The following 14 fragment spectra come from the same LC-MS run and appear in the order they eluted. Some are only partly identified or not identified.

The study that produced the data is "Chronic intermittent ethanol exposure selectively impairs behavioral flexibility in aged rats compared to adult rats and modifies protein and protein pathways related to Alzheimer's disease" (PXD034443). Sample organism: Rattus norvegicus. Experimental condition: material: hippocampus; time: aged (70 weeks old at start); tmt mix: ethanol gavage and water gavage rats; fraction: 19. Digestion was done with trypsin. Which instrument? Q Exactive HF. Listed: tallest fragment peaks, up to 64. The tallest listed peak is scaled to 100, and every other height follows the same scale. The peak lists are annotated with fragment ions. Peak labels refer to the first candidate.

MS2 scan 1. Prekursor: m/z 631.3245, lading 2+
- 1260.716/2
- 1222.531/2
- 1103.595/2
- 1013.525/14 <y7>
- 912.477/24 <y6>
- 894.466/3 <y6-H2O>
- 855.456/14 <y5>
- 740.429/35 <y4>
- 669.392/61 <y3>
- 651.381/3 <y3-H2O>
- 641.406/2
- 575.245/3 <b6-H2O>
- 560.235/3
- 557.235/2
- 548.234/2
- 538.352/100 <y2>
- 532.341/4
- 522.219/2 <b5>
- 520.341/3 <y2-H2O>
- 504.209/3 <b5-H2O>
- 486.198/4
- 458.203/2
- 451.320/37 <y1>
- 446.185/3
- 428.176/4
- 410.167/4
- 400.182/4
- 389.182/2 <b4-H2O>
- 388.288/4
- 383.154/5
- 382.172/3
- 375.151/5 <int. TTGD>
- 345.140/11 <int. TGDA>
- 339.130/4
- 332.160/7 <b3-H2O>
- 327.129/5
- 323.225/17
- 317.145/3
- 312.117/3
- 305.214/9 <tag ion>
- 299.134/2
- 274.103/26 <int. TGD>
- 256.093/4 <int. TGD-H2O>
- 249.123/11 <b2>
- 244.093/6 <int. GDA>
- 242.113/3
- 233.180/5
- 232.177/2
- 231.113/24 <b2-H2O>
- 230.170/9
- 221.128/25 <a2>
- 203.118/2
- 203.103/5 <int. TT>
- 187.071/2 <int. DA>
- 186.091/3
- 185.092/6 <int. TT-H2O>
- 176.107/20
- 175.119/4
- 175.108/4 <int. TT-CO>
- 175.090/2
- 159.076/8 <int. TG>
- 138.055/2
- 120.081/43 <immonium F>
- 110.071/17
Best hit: FTTGDAMSK[+304.2071] (very high)
PTMs: a TMTpro tag on K9
Precursor mass error: -0.0 ppm
Source protein: Coactosin-like protein (Cotl1, B0BNA5)
Taxon: Rattus norvegicus

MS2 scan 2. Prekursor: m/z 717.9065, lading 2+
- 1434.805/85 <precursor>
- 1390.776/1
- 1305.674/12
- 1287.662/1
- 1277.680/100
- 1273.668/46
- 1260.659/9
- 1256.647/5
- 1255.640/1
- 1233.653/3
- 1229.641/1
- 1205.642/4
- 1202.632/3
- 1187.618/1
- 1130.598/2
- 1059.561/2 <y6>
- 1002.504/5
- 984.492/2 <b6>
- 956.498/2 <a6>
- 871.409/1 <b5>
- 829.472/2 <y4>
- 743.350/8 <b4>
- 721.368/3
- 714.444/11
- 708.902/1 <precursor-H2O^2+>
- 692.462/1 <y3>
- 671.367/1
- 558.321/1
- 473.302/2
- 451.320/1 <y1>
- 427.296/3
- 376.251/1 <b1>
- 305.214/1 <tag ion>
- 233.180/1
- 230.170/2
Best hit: [+304.2071]-ATEDQLK[+304.2071] with a sodium ion in place of a proton (+21.982 Da); the site is not settled (low)

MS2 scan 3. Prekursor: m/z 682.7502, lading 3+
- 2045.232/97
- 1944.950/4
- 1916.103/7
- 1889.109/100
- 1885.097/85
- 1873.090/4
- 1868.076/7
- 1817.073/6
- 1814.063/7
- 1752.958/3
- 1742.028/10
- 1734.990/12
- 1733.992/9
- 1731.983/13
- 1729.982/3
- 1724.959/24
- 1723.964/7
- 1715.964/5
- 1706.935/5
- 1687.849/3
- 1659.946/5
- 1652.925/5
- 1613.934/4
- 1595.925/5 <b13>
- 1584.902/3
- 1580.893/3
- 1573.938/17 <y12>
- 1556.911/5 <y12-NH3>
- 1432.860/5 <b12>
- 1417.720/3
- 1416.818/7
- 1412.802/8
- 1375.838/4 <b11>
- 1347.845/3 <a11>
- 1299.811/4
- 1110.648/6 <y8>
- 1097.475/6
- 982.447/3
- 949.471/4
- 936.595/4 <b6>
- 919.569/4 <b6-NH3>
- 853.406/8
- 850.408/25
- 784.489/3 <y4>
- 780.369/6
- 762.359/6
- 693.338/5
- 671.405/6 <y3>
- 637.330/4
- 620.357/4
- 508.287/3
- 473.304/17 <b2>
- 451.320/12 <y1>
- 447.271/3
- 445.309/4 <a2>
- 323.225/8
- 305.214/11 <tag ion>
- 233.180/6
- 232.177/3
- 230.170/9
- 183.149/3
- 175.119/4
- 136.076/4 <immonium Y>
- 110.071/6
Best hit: [+304.2071]-PAPPLRPSAALGYK[+304.2071] (moderate)

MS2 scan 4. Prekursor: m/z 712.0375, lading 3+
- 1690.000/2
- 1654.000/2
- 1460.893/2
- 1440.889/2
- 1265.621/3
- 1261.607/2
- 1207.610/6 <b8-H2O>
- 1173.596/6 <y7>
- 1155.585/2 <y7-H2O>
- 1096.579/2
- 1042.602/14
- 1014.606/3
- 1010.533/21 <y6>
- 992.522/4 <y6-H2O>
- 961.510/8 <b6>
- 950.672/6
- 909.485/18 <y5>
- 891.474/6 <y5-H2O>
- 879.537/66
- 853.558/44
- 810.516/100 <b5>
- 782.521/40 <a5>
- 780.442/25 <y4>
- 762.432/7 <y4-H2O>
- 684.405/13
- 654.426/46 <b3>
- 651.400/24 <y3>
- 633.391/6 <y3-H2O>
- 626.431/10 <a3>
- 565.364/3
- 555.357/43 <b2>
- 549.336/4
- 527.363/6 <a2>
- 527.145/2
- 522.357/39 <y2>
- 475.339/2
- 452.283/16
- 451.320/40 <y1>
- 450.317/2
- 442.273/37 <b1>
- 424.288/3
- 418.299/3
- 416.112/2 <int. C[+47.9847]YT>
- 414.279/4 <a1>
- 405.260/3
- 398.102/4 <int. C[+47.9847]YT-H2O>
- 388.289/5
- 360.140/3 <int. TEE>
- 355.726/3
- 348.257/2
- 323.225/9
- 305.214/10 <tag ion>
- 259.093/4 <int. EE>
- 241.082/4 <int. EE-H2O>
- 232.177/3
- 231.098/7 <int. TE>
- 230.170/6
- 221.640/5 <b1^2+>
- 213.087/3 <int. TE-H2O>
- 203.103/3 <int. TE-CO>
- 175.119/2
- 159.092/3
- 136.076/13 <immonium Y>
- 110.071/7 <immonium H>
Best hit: [+304.2071]-HLVGVC[+47.9847]YTEEEAK[+304.2071] (high)
PTMs: a TMTpro tag on the N-terminus, trioxidation on C6 and a TMTpro tag on K13
Precursor mass error: -0.1 ppm
Source protein: Cytochrome c-1 (Cyc1, D3ZFQ8)
Taxon: Rattus norvegicus

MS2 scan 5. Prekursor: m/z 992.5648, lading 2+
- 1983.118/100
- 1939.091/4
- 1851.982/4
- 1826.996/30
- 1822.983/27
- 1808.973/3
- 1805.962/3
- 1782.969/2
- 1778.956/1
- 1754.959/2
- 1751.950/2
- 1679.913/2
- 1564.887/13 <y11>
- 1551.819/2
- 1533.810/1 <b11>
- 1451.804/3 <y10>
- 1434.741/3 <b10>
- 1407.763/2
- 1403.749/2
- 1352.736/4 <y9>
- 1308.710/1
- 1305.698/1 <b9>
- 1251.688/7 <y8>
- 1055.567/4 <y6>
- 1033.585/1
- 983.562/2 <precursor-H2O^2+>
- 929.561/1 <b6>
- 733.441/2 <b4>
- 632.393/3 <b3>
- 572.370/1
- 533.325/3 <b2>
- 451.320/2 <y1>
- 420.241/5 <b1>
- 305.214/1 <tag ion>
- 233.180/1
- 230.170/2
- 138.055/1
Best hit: [+304.2071]-DIVTPVPQEEVK[+304.2071] with a sodium ion in place of a proton (+21.982 Da); the site is not settled (high)
Source protein: Calcium-dependent secretion activator 1 (Cadps, Q62717)
Taxon: Rattus norvegicus

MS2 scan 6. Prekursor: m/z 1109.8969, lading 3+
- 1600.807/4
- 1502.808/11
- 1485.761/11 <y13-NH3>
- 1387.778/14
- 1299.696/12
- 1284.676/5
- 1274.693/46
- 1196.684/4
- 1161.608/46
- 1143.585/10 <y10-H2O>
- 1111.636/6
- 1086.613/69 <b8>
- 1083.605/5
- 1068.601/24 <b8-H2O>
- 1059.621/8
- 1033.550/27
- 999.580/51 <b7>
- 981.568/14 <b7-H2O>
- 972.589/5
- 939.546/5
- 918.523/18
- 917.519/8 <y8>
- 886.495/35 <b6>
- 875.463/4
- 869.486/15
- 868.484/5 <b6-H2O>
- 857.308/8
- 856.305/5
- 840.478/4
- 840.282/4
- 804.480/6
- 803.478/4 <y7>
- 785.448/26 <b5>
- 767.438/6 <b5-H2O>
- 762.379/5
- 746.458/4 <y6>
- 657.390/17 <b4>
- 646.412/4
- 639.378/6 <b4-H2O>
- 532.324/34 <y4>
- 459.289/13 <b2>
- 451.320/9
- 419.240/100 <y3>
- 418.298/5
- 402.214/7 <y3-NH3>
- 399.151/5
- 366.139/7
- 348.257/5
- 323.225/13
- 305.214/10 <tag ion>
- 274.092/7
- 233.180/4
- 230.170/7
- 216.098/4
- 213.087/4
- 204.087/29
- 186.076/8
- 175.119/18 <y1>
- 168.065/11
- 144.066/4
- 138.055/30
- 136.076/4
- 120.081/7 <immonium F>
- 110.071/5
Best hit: [+304.2071]-PGPTQTLSPNGENNNDIIQ[+0.9840]DNGTIIPFR (very low) / [+304.2071]-PGPTQTLSPNGENNNDIIQDN[+0.9840]GTIIPFR (very low)
Too few site-determining ions to place the modification firmly.

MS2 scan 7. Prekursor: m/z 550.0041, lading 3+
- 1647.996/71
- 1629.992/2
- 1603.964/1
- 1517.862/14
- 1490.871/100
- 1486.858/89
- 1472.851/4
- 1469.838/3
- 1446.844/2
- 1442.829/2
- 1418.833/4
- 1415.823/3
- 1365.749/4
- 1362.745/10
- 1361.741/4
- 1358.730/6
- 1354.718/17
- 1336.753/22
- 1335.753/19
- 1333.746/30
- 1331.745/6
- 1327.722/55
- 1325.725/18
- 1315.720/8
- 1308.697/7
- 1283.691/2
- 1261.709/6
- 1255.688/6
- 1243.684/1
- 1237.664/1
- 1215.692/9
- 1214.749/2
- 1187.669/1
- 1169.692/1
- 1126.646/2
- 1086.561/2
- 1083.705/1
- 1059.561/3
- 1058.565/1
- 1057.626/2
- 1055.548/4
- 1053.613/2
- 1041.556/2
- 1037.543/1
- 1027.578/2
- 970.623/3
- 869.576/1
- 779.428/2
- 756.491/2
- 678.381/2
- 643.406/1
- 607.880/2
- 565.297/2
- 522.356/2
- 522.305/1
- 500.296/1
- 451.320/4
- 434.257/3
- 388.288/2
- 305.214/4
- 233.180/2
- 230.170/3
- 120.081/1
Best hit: none found

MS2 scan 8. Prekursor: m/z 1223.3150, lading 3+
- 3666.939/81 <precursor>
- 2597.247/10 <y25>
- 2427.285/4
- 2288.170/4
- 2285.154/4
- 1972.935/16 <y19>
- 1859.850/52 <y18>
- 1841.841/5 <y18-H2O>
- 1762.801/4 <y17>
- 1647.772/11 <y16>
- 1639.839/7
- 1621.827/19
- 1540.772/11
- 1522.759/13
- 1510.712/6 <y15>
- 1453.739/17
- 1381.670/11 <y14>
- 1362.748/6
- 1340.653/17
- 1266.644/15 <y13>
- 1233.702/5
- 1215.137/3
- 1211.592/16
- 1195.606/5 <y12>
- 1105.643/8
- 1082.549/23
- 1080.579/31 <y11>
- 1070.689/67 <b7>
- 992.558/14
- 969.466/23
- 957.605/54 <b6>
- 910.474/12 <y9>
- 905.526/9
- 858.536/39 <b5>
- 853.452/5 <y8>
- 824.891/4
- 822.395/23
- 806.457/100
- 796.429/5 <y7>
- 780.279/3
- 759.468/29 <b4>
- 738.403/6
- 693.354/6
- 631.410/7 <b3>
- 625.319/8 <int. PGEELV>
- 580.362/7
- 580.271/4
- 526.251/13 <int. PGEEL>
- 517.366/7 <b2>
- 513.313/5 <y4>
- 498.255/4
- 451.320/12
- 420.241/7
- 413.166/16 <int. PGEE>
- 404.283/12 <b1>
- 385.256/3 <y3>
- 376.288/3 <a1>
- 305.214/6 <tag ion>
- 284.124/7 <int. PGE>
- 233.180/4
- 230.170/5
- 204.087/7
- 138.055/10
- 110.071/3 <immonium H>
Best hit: [+304.2071]-VLNQVVLPGEELVLPDHEDADGLGGPGEQPLR picked at isotope +1 (very high)
PTMs: a TMTpro tag on the N-terminus

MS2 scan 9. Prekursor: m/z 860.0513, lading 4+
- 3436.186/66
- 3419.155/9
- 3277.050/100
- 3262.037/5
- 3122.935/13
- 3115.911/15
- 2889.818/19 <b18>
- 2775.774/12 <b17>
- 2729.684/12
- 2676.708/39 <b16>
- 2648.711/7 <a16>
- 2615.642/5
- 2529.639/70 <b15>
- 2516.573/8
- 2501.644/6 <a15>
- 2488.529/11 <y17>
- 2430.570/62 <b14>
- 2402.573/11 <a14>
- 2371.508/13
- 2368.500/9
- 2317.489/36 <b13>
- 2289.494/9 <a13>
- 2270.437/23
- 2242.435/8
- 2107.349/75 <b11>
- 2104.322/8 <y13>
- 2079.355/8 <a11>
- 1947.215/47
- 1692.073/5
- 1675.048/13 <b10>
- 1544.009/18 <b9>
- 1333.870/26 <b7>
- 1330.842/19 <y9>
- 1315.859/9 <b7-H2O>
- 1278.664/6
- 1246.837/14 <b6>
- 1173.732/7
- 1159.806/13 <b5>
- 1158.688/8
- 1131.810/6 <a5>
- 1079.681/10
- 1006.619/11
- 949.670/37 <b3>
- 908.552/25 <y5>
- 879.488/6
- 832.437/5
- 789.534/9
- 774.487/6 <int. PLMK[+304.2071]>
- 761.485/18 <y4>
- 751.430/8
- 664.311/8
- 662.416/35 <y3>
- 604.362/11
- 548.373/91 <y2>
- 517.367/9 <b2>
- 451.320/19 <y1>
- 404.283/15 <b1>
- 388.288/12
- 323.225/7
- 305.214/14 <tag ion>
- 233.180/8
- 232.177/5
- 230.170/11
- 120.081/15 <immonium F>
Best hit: [+304.2071]-VIK[+304.2071]PISSPLMK[+304.2071]PLLVFVNPK[+304.2071] (very high)
PTMs: a TMTpro tag on the N-terminus, a TMTpro tag on K3, a TMTpro tag on K11 and a TMTpro tag on K20
Precursor mass error: -0.1 ppm

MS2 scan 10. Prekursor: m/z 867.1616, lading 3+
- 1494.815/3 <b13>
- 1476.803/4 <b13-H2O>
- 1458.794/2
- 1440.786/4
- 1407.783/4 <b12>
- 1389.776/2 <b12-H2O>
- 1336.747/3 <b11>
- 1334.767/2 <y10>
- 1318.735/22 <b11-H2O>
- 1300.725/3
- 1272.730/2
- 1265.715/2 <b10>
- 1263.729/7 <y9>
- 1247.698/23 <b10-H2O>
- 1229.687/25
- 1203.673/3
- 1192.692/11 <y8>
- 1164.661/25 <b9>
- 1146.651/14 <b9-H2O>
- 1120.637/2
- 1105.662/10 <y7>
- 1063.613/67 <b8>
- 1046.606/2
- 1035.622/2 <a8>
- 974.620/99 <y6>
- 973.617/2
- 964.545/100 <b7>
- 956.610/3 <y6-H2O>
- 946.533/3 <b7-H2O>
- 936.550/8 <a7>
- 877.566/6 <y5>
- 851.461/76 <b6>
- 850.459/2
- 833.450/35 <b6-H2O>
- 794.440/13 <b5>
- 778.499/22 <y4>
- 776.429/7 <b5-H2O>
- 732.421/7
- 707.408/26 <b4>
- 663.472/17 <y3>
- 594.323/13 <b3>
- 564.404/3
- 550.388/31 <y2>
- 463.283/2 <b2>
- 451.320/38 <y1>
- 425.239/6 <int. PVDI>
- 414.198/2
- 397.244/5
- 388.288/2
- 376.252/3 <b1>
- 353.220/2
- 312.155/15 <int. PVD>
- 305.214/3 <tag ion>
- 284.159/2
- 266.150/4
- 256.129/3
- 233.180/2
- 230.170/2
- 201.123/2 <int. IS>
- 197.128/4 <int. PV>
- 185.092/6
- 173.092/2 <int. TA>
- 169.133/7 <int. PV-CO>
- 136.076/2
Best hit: [+304.2071]-ASMISGLVTTAASMPVDIVK[+304.2071] (very high)
PTMs: a TMTpro tag on the N-terminus and a TMTpro tag on K20
Precursor mass error: +0.3 ppm
Source protein: Mitochondrial 2-oxoglutarate/malate carrier protein (Slc25a11, A6HG73)
Taxon: Rattus norvegicus

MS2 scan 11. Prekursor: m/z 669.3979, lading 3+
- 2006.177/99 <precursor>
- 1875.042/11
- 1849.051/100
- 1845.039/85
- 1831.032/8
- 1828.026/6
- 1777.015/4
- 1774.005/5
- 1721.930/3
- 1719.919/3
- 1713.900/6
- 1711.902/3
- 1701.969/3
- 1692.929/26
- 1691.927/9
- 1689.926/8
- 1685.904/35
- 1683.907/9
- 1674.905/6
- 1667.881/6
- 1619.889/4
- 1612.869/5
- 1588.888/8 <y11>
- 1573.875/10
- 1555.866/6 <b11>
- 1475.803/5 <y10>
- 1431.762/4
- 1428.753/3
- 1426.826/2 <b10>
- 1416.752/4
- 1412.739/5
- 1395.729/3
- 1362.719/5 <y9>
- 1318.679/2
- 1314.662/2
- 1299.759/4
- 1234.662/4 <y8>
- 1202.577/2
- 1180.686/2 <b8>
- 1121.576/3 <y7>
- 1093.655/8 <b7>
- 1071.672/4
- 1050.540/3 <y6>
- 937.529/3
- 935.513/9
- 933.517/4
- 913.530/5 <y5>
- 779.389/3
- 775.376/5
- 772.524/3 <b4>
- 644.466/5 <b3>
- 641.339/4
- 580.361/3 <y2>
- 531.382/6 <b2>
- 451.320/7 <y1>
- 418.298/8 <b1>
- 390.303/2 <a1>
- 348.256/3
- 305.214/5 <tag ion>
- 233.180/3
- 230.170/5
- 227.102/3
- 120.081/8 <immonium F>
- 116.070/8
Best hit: [+304.2071]-LLIQLADSFVEK[+304.2071] plus a sodium ion in place of a proton (+21.982 Da), site not determined (low)

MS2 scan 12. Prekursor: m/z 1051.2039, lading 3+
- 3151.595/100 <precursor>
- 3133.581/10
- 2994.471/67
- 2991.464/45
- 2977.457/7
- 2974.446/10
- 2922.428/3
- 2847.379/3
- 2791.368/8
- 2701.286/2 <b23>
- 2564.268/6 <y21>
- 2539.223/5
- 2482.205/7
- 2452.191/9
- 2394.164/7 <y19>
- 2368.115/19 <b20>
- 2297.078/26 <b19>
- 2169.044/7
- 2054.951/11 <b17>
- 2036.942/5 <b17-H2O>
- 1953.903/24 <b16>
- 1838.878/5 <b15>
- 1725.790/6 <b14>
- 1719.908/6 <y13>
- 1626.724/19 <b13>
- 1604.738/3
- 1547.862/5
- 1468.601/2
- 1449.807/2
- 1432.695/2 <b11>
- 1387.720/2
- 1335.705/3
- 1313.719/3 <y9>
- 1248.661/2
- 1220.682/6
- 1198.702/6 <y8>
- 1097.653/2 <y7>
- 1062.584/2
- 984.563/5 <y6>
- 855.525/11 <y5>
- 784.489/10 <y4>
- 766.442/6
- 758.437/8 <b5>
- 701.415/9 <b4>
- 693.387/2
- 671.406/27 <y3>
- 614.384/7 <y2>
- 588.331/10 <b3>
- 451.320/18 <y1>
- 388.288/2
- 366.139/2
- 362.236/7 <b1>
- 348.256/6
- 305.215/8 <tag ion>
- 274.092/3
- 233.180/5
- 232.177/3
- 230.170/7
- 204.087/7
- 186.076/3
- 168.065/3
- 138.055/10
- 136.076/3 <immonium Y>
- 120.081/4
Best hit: [+304.2071]-GPELGPETSMEGDVLDTLEALGYK[+304.2071], carrying a sodium ion in place of a proton (+21.982 Da) at an undetermined site (high)

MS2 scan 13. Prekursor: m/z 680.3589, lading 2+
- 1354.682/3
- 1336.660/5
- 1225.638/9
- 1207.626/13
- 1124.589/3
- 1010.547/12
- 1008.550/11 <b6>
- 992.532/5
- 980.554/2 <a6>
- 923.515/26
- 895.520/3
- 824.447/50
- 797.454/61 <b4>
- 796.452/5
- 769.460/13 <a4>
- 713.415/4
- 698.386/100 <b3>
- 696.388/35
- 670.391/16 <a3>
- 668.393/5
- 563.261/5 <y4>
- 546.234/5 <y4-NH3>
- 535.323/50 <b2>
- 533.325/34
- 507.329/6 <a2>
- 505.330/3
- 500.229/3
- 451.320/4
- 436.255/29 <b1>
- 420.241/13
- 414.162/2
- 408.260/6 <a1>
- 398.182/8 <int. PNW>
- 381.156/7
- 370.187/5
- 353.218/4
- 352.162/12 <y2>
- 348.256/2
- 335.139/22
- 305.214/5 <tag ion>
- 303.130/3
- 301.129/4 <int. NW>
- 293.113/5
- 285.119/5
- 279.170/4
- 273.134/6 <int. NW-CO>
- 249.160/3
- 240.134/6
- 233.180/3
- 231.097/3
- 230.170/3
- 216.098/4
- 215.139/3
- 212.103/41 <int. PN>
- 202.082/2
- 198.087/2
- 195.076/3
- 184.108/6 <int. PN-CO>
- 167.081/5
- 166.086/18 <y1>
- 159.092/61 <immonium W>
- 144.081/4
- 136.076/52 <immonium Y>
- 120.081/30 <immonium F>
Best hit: [+304.2071]-MVYVPNWF (very high)
PTMs: a TMTpro tag on the N-terminus
Precursor mass error: +1.1 ppm
Source protein: WD repeat-containing protein 48 (Wdr48, A6I3Y0)
Taxon: Rattus norvegicus

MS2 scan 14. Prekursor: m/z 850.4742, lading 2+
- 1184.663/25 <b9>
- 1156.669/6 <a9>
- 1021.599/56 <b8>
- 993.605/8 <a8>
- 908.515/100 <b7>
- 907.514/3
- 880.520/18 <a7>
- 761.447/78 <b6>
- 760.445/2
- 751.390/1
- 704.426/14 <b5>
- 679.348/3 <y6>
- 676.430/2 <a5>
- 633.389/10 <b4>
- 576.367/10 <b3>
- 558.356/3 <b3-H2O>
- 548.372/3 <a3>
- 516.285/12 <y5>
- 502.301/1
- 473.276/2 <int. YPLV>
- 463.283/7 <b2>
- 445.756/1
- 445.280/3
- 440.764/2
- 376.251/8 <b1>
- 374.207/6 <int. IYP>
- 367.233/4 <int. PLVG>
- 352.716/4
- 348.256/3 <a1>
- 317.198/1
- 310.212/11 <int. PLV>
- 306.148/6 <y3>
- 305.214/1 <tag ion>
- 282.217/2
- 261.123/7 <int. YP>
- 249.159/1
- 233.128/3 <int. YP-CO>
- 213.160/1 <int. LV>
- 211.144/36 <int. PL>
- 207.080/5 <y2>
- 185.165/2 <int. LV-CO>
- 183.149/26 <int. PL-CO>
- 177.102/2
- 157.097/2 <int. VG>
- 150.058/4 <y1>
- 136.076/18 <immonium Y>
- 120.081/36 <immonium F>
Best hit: [+304.2071]-ASIGAGFIYPLVGM (very high)
PTMs: a TMTpro tag on the N-terminus
Precursor mass error: -0.1 ppm
Source protein: Monofunctional C1-tetrahydrofolate synthase, mitochondrial (Mthfd1l, B2GUZ3)
Taxon: Rattus norvegicus